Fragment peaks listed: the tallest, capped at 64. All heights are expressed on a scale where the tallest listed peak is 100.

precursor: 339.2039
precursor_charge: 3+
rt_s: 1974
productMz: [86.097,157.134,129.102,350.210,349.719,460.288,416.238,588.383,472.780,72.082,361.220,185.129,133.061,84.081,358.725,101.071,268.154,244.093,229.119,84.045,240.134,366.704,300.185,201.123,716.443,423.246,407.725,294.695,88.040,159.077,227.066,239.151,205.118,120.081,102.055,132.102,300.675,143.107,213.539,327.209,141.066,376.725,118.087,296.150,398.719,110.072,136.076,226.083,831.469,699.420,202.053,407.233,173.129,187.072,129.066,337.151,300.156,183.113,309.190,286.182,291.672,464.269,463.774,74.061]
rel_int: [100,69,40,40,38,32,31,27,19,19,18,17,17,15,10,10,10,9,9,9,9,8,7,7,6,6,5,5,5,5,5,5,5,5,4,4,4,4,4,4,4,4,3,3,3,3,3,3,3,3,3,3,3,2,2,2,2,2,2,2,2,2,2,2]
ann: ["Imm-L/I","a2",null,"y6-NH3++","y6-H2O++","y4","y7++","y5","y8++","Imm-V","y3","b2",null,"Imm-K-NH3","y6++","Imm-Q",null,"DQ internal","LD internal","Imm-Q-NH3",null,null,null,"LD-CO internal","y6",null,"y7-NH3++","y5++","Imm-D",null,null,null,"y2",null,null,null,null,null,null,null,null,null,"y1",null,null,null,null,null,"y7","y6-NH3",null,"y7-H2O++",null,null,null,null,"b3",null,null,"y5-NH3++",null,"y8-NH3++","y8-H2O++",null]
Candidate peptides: {"ALDQKVRSV": "firm"}
Mods: none
Bond coverage: 8 of 8
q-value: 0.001
Protein: Microtubule-associated protein 1A (MAP1A, P78559)
Position in protein: 1498-1506
Species: Homo sapiens
Stretches of unproven order: none

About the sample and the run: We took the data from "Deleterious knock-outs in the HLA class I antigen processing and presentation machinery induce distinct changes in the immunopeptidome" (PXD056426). The sample comes from Homo sapiens. Sample conditions: strain: HAP1; material: cultured cells; extract: HLA class I immunopeptides (W6/32 immunoprecipitation). Undigested sample; no protease applied. Precursors were fragmented using HCD; instrument: Q Exactive HF.